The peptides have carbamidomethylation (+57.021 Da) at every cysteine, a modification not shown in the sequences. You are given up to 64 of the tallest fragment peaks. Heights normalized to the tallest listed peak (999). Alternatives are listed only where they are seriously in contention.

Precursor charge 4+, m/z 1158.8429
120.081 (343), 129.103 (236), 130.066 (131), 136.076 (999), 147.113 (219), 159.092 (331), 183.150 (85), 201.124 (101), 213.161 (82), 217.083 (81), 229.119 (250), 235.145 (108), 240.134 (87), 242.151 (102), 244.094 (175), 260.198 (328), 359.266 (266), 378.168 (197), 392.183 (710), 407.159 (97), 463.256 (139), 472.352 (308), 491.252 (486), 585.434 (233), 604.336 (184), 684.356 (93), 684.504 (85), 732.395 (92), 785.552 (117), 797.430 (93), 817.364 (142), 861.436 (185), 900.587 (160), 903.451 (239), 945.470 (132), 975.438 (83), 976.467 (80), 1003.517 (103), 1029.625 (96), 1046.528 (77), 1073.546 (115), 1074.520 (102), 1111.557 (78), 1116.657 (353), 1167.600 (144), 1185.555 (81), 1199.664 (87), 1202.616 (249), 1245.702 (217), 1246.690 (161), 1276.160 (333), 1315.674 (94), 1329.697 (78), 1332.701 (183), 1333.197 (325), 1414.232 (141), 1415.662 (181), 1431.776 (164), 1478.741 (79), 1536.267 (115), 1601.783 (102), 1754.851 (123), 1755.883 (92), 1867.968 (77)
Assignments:
147.113  y(1) +K
260.198  y(2) +L
359.266  y(3) +V
472.352  y(4) +L
585.434  y(5) +L
684.504  y(6) +V
785.552  y(7) +T
900.587  y(8) +D
1029.625  y(9) +E
1116.657  y(10) +S
1245.702  y(11) +E
1431.776  y(12) +W
1754.851  y(14) +CY
1867.968  y(15) +L
1046.528  y(17)^2+ +SH
1202.616  y(20)^2+ +ALQ
1276.160  y(21)^2+ +F
1332.701  y(22)^2+ +L
1414.232  y(23)^2+ +Y
1478.741  y(24)^2+ +E
229.119  b(2) +ID
392.183  b(3) +Y
491.252  b(4) +V
604.336  b(5) +L
732.395  b(6) +Q
861.436  b(7) +E
1199.664  b(10) +KPI
903.451  b(15)^2+
129.103  y(1)-H2O
976.467  b(16)-NH3^2+
201.124  a(2)
463.256  a(4)
213.161  VL internal
217.083  ES internal
242.151  LQ internal
244.094  NE internal
378.168  DYV internal
407.159  NEY internal
120.081  imm(F)
136.076  imm(Y)
159.092  imm(W)
1333.197  y(22)^2+ isotope
Proposed peptide: IDYVLQEKPIESFNEYLFALQSHLCYWESEDTVLLVLK
P(correct): 99%
Formula: C216H323N47O64S; Calculated mass: 4631.3186 Da; Matched intensity: 80%; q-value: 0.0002; Protein match: Triacylglycerol hydrolase DDHD2 (DDHD2, O94830); Taxon: Homo sapiens

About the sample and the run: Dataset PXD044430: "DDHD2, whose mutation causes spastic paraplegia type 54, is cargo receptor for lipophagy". The sample derives from Homo sapiens. Sample conditions: strain: 293T; material: cell lysate; genotype: FLAG-DDHD2 overexpression; treatment: oleic acid; extract: anti-FLAG immunoprecipitation. Enzyme: trypsin. Instrument = Orbitrap Fusion Lumos; fragmentation = HCD.